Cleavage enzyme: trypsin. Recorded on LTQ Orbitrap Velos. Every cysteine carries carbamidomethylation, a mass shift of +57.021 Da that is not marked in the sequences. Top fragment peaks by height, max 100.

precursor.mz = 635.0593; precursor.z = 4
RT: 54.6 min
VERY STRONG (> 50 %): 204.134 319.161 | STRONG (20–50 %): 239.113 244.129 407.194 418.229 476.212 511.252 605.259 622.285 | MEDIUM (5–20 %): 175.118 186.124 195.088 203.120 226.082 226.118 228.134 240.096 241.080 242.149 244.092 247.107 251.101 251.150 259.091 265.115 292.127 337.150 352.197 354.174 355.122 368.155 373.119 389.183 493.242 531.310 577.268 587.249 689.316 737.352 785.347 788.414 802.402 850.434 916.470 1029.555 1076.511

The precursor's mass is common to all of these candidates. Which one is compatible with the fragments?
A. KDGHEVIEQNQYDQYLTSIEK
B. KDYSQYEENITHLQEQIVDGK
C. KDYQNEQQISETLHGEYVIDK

B fits best. The counts of b and y ions that match are 1 for A, 11 for B and 2 for C.

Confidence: 99%
Labelled peaks: 186.124 [y2-H2O], 204.134 [y2], 226.082 [internal EN-H2O], 226.118 [b2-H2O], 228.134 [internal NI], 239.113 [internal TH], 241.080 [internal EE-H2O], 242.149 [internal LQ], 244.092 [internal EN], 244.129 [b2], 251.101 [internal YS], 251.150 [internal HL], 259.091 [internal EE], 292.127 [internal QY], 319.161 [y3], 352.197 [internal ITH], 389.183 [b3-H2O], 407.194 [b3], 418.229 [y4], 476.212 [b4-H2O], 531.310 [y5], 605.259 [b5-NH3], 622.285 [b5], 785.347 [b6], 788.414 [y7], 916.470 [y8], 1029.555 [y9]